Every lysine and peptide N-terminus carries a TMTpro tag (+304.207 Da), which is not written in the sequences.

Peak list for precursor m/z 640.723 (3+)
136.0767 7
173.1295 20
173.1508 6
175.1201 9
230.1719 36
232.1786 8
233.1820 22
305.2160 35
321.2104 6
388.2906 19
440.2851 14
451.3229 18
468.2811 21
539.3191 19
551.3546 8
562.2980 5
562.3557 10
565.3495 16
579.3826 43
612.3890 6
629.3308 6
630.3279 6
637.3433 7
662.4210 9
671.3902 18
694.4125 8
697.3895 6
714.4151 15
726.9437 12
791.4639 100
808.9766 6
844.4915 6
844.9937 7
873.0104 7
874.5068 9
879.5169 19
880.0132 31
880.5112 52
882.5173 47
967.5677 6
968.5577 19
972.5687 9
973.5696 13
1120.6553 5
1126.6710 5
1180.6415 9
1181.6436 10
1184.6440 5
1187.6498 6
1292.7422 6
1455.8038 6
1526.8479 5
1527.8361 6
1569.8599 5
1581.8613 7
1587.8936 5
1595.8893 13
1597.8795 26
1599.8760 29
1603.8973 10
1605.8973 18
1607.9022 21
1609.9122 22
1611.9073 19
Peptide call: YATGKPDQK, probability 99%
Modifications: only the fixed ones
Elemental formula: C68[13C]21H145N15[15N]6O24
Matched intensity: 35%
Bonds covered: 7 of 8
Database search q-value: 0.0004
From protein: StAR-related lipid transfer protein 13 (Stard13, Q923Q2)
Position in protein: 837-845
Organism: Mus musculus
Assignments: y4 = 791.4639; y2 = 579.3826; cleaved tag = 305.2160; b1 = 468.2811; b2 = 539.3191; y1 = 451.3229; b7(2+) = 671.3902; b5(2+) = 565.3495; a1 = 440.2851; y8(2+) = 726.9437; y2-NH3 = 562.3557; internal ATGK = 662.4210; y3 = 694.4125; immonium Y = 136.0767; b4 = 697.3895; y5(2+) = 612.3890

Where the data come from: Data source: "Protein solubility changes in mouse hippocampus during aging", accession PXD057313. Species of origin: Mus musculus. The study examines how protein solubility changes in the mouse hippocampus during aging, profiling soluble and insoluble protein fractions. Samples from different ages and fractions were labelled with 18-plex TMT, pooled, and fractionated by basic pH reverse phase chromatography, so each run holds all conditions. Conditions of this sample: run type: fraction series; material: hippocampus; fraction: 7. Cleaved with trypsin. Which instrument and fragmentation? Orbitrap Exploris 480 and HCD.